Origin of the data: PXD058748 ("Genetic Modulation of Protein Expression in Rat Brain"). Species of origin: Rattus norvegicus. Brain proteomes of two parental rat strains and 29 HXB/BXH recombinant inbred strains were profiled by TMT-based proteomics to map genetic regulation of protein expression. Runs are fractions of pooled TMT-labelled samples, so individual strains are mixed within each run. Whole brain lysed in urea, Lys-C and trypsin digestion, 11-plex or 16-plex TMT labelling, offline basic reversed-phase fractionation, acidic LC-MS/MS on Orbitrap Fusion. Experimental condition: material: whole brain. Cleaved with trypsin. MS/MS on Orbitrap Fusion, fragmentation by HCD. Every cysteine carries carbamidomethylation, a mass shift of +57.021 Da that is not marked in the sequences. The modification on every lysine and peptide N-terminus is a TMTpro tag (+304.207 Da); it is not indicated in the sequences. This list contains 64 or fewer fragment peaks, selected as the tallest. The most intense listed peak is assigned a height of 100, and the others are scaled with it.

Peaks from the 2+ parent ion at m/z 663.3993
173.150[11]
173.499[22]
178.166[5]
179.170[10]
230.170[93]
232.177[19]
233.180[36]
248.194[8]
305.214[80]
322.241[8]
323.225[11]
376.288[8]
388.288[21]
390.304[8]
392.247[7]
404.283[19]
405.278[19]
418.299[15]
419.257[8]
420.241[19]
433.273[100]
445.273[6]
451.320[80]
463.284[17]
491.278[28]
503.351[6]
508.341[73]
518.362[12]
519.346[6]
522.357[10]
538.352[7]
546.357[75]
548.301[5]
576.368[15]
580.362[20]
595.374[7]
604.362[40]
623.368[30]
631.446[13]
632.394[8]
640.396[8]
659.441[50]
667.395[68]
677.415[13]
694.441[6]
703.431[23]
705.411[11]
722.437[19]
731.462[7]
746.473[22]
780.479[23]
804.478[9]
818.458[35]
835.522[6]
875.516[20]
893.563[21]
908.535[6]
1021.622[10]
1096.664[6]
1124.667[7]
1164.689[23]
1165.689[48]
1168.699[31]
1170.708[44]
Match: IGEVDGK (confidence 0.80); alternatively LGEVDGK (confidence 0.10)
Leucine and isoleucine cannot be told apart here.
Measured neutral mass: 1324.784 Da
Fragment matches (top candidate): {"451.320": "y1", "508.341": "y2", "623.368": "y3", "722.437": "y4", "418.299": "b1", "604.362": "b3", "703.431": "b4", "818.458": "b5", "705.411": "y4-NH3", "390.304": "a1", "576.368": "a3", "305.214": "tag ion"}